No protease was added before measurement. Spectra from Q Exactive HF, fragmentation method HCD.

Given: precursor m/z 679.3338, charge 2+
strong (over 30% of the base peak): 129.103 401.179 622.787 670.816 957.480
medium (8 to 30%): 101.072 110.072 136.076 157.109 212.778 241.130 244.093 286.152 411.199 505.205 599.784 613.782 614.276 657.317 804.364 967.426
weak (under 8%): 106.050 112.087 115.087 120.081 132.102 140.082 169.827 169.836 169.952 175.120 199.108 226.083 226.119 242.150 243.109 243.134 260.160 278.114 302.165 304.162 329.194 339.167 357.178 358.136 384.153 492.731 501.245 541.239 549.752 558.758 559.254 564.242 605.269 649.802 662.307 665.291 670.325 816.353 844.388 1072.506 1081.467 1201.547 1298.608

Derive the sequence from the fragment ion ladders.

A neutral mass of 1356.653 Da follows from the precursor at m/z 679.3338 with charge 2+.

y fragments, read from the C-terminus, starting with one water and one proton (19.018):
y1 132.102: +113.084 = L/I
y2 260.160: +128.058 = Q
y(n) 957.480: +697.320 = unidentified residues
y(n) 1072.506: +115.026 = D
y(n) 1201.547: +129.041 = E
The gap from the last y ion to the whole peptide (MH+) is 156.11, which corresponds to R

For the b series, read from the N-terminus and start from a proton (1.007):
b2 286.152: +285.145 = a gap that may be E + R, or V + W (this step gives no order)
b3 401.179: +115.027 = D
b4 564.242: +163.063 = Y
b5 665.291: +101.049 = T

From b 665.291, y 260.160 and the neutral mass: 433.22 = unidentified residues

The steps fix REDYT<433.22>QL, where a mass stands for residues that they leave open. L = Leu or Ile.

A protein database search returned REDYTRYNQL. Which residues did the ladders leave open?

The gap of 433.22 is RYN, calculated 433.207.
Its calculated mass is 1356.642 Da, and the precursor gives 1356.653.

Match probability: 99%
Annotated peaks:
  101.072 imm. Q
  112.087 imm. R-NH3
  132.102 y1
  136.076 imm. Y
  242.150 y2-H2O
  243.109 internal NQ
  243.134 y2-NH3
  260.160 y2
  278.114 internal YN
  286.152 b2
  357.178 y3-NH3
  384.153 b3-NH3
  401.179 b3
  411.199 b6++
  492.731 b7++
  541.239 b8-NH3++
  549.752 b8++
  564.242 b4
  605.269 b9-NH3++
  613.782 b9++
  665.291 b5
  670.325 precursor-H2O++
  670.816 precursor-NH3++
  804.364 b6-NH3
  957.480 y7
  967.426 b7-NH3
  1072.506 y8
  1081.467 b8-NH3
  1201.547 y9